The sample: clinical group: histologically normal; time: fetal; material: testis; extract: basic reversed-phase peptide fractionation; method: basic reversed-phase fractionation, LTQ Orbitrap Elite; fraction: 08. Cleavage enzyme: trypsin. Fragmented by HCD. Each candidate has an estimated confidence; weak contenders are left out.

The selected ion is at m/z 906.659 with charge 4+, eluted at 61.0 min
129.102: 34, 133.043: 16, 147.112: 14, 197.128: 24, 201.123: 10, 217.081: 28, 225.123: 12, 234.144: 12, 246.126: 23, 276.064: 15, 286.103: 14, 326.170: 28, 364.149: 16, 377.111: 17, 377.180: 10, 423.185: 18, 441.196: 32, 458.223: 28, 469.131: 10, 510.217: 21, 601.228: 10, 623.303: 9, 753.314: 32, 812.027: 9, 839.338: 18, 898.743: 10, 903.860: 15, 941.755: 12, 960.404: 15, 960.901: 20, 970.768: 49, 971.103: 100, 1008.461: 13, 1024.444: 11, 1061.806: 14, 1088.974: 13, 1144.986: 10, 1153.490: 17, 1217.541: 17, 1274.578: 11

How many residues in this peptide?
The peptide is 29 residues long.

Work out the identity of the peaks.
147.112 (y1), 234.144 (y2), 753.314 (y11 2+), 839.338 (y13 2+), 903.860 (y14 2+), 960.404 (y15 2+), 1024.444 (y16 2+), 1088.974 (y17 2+), 1153.490 (y18 2+), 1217.541 (y19 2+), 812.027 (y19 3+), 898.743 (y21 3+), 941.755 (y22 3+), 970.768 (y23 3+), 1008.461 (y24 3+), 1061.806 (y25 3+), 225.123 (b2), 326.170 (b3), 441.196 (b4), 601.228 (b5), 129.102 (y1-H2O), 1144.986 (y18-NH3 2+), 423.185 (b4-H2O), 197.128 (a2), 201.123 (internal IS), 217.081 (internal TD), 276.064 (internal DC[Carbamidomethyl]), 364.149 (internal SEF), 377.111 (internal TDC[Carbamidomethyl]), 133.043 (imm. C(cam)), 960.901 (y15 2+ M+1), 971.103 (y23 3+ M+1)

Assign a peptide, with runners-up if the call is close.
[Gln->pyro-Glu]-QLTDC[Carbamidomethyl]ISEFLKEEKLEGDNRYFC[Carbamidomethyl]ENC[Carbamidomethyl]QSK [almost certain, 99%]

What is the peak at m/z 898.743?
The ion observed at m/z 898.743 is y21 3+. It represents the last 21 residues (FLKEEKLEGDNRYFCENCQSK), charge 3+.

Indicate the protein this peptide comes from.
Ubiquitin carboxyl-terminal hydrolase 48 (USP48, Q86UV5), residues 248 to 276.